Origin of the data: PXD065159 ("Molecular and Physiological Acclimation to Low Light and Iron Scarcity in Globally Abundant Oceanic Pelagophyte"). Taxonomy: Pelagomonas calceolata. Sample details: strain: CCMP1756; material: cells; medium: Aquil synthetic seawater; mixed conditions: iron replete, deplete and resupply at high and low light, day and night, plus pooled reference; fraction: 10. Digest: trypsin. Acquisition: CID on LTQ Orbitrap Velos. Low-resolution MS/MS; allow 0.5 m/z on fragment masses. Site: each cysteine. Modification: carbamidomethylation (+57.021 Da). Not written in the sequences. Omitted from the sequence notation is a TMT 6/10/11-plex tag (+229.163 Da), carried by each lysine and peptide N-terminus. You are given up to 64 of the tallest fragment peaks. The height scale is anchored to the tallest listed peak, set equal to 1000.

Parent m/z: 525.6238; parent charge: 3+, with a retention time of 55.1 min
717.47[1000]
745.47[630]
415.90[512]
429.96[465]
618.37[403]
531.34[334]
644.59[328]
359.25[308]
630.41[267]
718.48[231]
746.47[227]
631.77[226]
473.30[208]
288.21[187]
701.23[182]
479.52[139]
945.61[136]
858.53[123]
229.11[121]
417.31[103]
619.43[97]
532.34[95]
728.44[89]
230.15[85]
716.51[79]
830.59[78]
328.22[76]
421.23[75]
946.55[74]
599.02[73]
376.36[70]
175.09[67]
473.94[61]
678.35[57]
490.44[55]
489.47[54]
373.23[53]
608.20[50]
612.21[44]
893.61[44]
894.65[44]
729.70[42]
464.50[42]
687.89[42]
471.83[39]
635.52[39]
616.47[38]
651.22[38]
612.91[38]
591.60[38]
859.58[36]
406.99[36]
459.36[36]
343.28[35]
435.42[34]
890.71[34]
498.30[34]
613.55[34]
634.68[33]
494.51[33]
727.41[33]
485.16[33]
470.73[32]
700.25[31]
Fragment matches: 175.09 y1, 288.21 y2, 359.25 b5++, 373.23 y6++, 415.90 b6++, 417.31 y3, 429.96 y7++, 473.30 b7++, 479.52 y8++, 489.47 b3, 531.34 y4, 532.34 y4 13C, 618.37 b4, 619.43 b4 13C, 630.41 y5, 644.59 b10++, 701.23 b11++, 717.47 b5, 718.48 b5 13C, 727.41 y6-H2O, 728.44 y6-NH3, 745.47 y6, 746.47 y6 13C, 830.59 b6, 858.53 y7, 859.58 y7 13C, 945.61 b7, 946.55 b7 13C
Candidates:
#1 TTGEVLDVNEIR	confident
Modified residues: only the fixed ones
Chemical formula: C64[13C]4H116N17[15N]O24
Monoisotopic mass: 1573.8514 Da
Mass error: -1.2 ppm
Intensity explained: 77%
Backbone bonds with an ion: 9 of 11
Taxon: Pelagomonas calceolata
Neutral mass: 1573.850 Da
Order not shown by the fragments: T1-G3